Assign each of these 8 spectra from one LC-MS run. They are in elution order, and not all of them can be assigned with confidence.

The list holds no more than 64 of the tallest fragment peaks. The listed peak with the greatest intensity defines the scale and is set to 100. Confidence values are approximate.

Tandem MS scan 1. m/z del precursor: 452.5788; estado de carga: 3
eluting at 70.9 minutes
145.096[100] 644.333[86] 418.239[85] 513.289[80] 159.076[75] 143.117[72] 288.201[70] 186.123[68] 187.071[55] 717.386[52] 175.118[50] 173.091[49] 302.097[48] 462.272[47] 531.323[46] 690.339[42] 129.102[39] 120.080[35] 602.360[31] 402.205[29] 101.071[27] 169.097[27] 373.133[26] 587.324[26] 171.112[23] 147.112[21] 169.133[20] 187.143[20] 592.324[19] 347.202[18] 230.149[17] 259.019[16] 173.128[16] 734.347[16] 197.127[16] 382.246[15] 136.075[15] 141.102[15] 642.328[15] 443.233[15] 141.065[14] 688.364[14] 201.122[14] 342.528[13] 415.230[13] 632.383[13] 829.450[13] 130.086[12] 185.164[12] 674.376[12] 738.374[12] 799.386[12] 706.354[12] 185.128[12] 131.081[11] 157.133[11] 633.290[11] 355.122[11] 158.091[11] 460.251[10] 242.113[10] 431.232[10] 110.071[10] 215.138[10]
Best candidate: TASAPVK(cam)PGSDLR - 75%
Precursor neutral mass: 1354.715 Da
Identified fragments:
145.096  a(2)
158.091  y(1)-NH3
173.091  b(2)
175.118  y(1)
242.113  b(3)-H2O
288.201  y(2)
382.246  int. PVK(cam)
415.230  y(7)++
513.289  y(9)++
592.324  y(11)++
644.333  y(6)
829.450  y(7)

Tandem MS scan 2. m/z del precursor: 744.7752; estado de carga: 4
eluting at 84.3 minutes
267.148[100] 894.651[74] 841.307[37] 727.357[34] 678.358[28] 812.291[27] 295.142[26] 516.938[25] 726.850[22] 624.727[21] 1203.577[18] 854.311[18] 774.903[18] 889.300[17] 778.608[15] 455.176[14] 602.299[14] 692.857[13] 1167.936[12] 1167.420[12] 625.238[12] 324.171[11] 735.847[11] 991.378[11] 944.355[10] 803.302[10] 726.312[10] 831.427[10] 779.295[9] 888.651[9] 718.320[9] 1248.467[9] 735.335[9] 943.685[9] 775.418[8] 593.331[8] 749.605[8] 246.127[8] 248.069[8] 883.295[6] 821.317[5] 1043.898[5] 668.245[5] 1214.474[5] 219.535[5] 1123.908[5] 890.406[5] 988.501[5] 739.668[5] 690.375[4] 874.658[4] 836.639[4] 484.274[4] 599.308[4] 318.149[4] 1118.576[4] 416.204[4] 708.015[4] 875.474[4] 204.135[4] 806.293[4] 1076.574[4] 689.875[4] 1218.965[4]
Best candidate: FFC(cam)STSC(cam)S(fo)TGHANNEPC(cam)HGEGSC(cam)GC(cam)K - 25%; or FFC(cam)STSC(cam)ST(fo)GHANNEPC(cam)HGEGSC(cam)GC(cam)K - 10%
Precursor neutral mass: 2975.072 Da
Identified fragments (best match):
248.069  int. C(cam)S
267.148  a(2)
295.142  b(2)
455.176  b(3)
624.727  y(11)++
625.238  b(5)-H2O
668.245  y(6)
749.605  y(20)+++
778.608  y(21)+++
779.295  y(7)-H2O
803.302  y(14)++
812.291  y(22)+++
841.307  y(23)+++
854.311  y(8)
894.651  y(24)+++
943.685  y(25)+++
991.378  y(9)
1043.898  y(19)++
1123.908  y(20)++
1167.420  y(21)++
1248.467  y(11)

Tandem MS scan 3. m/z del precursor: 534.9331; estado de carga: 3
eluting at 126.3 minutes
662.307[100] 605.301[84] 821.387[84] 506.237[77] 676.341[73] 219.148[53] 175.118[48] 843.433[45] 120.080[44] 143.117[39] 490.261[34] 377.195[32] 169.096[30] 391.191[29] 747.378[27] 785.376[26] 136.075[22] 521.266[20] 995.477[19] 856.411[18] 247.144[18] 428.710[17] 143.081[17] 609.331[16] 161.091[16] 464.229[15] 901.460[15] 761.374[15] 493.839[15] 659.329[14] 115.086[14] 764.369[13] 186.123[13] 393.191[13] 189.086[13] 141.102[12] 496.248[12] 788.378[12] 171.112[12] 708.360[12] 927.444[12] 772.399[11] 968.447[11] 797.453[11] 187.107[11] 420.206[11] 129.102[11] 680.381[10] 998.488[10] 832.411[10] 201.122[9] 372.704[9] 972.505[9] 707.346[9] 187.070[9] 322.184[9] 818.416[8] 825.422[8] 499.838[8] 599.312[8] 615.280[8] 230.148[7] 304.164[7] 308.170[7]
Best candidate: GLK(cam)NEADAAAVEAMR - 55%; or GLKNE(cam)ADAAAVEAMR - 15%
Precursor neutral mass: 1601.777 Da
Identified fragments (best match):
115.086  int. AA-CO
143.081  int. AA
143.117  a(2)
171.112  b(2)
175.118  y(1)
187.070  int. AD
377.195  y(3)
393.191  b(7)++
428.710  b(8)++
464.229  b(9)++
506.237  y(4)
599.312  b(5)
605.301  y(5)
615.280  y(12)-H2O++
676.341  y(6)
747.378  y(7)
785.376  b(7)
818.416  y(8)
856.411  b(8)
927.444  b(9)
998.488  b(10)

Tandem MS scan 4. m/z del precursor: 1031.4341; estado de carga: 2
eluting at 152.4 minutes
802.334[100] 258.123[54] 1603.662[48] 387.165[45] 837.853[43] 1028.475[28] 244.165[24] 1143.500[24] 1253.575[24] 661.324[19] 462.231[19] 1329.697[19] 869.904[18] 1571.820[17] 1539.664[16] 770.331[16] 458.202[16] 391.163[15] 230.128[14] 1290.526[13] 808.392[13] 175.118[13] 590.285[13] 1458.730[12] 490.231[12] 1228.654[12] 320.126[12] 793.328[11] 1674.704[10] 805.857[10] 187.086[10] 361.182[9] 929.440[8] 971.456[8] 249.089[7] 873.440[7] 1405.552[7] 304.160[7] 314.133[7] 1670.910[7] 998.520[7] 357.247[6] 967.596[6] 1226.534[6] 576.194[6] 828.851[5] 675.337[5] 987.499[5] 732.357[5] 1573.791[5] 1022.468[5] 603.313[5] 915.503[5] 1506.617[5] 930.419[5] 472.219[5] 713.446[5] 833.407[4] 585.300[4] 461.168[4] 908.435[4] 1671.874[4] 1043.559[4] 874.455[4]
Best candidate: AWEAPTDM(ox)N(deam)GYFAQTGER isolated at M+1 - 90%
Elemental formula: C89H125N23O32S; Precursor neutral mass: 2060.854 Da (M+1 peak)
Identified fragments:
175.118  y(1)
230.128  a(2)
258.123  b(2)
304.160  y(2)
314.133  int. PTD
361.182  y(3)
387.165  b(3)
458.202  b(4)
461.168  int. PTDM(ox)
462.231  y(4)
576.194  int. PTDM(ox)N(deam)
590.285  y(5)
661.324  y(6)
770.331  y(14)-CH4SO++
793.328  y(14)-H2O++
802.334  y(14)++
805.857  y(15)-CH4SO++
808.392  y(7)
828.851  y(15)-H2O++
837.853  y(15)++
971.456  y(8)
1028.475  y(9)
1143.500  y(10)
1226.534  y(11)-CH4SO
1290.526  y(11)
1405.552  y(12)
1506.617  y(13)
1539.664  y(14)-CH4SO
1603.662  y(14)
1674.704  y(15)

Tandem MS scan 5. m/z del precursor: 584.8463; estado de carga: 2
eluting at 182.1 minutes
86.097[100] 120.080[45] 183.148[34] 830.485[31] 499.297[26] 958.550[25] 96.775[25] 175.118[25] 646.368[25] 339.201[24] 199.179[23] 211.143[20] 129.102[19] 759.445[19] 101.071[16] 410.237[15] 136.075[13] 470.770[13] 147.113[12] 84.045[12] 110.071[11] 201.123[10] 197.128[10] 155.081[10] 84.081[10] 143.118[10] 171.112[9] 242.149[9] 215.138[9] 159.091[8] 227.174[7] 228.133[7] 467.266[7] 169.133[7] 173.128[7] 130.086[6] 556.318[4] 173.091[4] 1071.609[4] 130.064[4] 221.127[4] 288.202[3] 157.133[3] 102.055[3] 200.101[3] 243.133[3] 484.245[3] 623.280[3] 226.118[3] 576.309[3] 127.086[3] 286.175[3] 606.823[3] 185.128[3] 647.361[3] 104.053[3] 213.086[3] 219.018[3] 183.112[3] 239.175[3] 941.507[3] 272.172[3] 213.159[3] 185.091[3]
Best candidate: PLQALFPGGLR - 99%
Elemental formula: C55H89N15O13; Precursor neutral mass: 1167.678 Da
Identified fragments:
84.045  Imm-Q-NH3
86.097  Imm-L/I
101.071  Imm-Q
120.080  Imm-F
127.086  int. PG-CO
143.118  int. GL-CO
155.081  int. PG
157.133  int. AL-CO
171.112  int. GL
175.118  y(1)
183.148  a(2)
185.128  int. AL
200.101  int. QA
211.143  b(2)
228.133  int. GGL
242.149  int. LQ
288.202  y(2)
339.201  b(3)
410.237  b(4)
499.297  y(5)
646.368  y(6)
759.445  y(7)
830.485  y(8)
958.550  y(9)

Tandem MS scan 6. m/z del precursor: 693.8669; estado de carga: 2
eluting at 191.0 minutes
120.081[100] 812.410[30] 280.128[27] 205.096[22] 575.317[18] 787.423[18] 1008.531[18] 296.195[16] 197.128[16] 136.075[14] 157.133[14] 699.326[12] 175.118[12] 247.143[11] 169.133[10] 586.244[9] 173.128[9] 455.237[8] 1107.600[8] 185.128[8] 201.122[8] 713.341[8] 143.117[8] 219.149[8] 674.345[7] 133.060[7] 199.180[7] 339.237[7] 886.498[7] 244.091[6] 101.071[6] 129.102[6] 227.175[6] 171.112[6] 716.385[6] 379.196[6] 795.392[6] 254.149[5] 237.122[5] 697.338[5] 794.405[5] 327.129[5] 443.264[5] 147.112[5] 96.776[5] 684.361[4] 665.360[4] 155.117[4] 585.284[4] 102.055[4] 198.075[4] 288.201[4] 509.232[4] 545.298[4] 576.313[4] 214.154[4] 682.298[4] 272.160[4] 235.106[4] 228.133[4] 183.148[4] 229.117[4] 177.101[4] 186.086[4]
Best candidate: LIDQDQVPVVFGG - 99%
Elemental formula: C63H99N15O20; Precursor neutral mass: 1385.719 Da
Identified fragments:
101.071  Imm-Q
120.081  Imm-F
133.060  y(2)
169.133  int. VP-CO
177.101  int. FG-CO
197.128  int. VP
199.180  a(2)
201.122  int. ID-CO
205.096  int. FG
219.149  int. VF-CO
227.175  b(2)
228.133  int. QV
229.117  int. ID
244.091  int. DQ
247.143  int. VF
280.128  y(3)
296.195  int. VPV
379.196  y(4)
443.264  int. PVVF
575.317  y(6)
585.284  b(5)
713.341  b(6)
794.405  b(7)-H2O
795.392  b(7)-NH3
812.410  b(7)
1008.531  b(9)
1107.600  b(10)

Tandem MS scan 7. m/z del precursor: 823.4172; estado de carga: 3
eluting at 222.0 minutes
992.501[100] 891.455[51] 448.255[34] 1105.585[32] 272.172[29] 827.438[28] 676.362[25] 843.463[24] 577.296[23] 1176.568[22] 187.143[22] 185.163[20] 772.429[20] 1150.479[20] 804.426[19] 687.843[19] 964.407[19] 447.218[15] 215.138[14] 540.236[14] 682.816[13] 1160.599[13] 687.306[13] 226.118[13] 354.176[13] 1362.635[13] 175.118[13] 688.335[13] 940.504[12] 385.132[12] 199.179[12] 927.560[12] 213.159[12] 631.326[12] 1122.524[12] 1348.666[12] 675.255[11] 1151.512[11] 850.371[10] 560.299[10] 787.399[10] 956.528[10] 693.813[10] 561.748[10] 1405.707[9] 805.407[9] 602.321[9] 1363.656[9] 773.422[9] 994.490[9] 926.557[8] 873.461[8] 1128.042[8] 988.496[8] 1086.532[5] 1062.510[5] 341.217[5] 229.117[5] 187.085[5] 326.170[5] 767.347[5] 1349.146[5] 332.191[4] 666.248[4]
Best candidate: VIPQQGEFYGGWITSQVEGPFK isolated at M+1 - 99%
Elemental formula: C116H167N27O33; Precursor neutral mass: 2467.230 Da (M+1 peak)
Identified fragments:
185.163  a(2)
187.143  int. IT-CO
213.159  b(2)
215.138  int. IT
226.118  int. PQ
229.117  int. VE
354.176  int. PQQ
448.255  y(4)
540.236  int. PQQGE
577.296  y(5)
676.362  y(6)
687.306  int. PQQGEF
787.399  y(7)-NH3
804.426  y(7)
891.455  y(8)
992.501  y(9)
1062.510  b(9)
1105.585  y(10)
1128.042  y(20)++
1176.568  b(11)
1348.666  y(12)
1362.635  b(12)
1405.707  y(13)

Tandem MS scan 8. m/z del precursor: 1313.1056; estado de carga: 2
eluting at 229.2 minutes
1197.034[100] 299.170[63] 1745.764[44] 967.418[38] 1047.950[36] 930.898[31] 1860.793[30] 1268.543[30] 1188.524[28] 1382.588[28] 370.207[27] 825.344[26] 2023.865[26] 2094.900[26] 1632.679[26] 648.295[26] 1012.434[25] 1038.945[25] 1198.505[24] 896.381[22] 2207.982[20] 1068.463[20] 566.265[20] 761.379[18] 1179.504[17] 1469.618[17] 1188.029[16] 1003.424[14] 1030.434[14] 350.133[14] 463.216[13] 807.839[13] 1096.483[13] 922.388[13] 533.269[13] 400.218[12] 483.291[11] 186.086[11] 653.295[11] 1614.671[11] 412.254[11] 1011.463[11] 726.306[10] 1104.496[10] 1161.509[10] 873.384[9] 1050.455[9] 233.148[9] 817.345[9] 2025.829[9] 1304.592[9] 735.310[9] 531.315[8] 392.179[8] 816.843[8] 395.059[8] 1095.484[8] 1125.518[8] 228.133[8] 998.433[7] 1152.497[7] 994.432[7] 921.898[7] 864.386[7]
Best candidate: SNH(cam)GLSGDAATEANSYIDYAINALT - 60%
Precursor neutral mass: 2624.197 Da
Identified fragments:
186.086  int. AN
228.133  int. IN
233.148  y(2)
299.170  int. AIN
350.133  int. DYA
370.207  int. AINA
392.179  int. YID
400.218  y(4)-H2O
412.254  int. INAL
463.216  int. IDYA
531.315  y(5)
566.265  b(5)
653.295  b(6)
726.306  b(15)-H2O++
735.310  b(15)++
807.839  b(16)-H2O++
816.843  b(16)++
817.345  b(16)++ iso1
825.344  b(8)
864.386  b(17)-H2O++
873.384  b(17)++
896.381  b(9)
921.898  b(18)-H2O++
922.388  b(18)-NH3++
930.898  b(18)++
967.418  b(10)
1003.424  b(19)-H2O++
1012.434  b(19)++
1038.945  b(20)-H2O++
1047.950  b(20)++
1050.455  b(11)-H2O
1068.463  b(11)
1095.484  b(21)-H2O++
1104.496  b(21)++
1152.497  b(22)-H2O++
1161.509  b(22)++
1179.504  b(12)-H2O
1188.029  b(23)-H2O++
1188.524  b(23)-NH3++
1197.034  b(23)++
1268.543  b(13)
1304.592  p-NH3++
1382.588  b(14)
1469.618  b(15)
1614.671  b(16)-H2O
1632.679  b(16)
1745.764  b(17)
1860.793  b(18)
2023.865  b(19)
2094.900  b(20)
2207.982  b(21)

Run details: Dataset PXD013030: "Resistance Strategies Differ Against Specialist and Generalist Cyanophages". Conditions of this sample: organism: Synechococcus; treatment: cyanophage infection. The proteins had been digested by trypsin. Peptides were fragmented with HCD and the spectra were recorded on Q Exactive.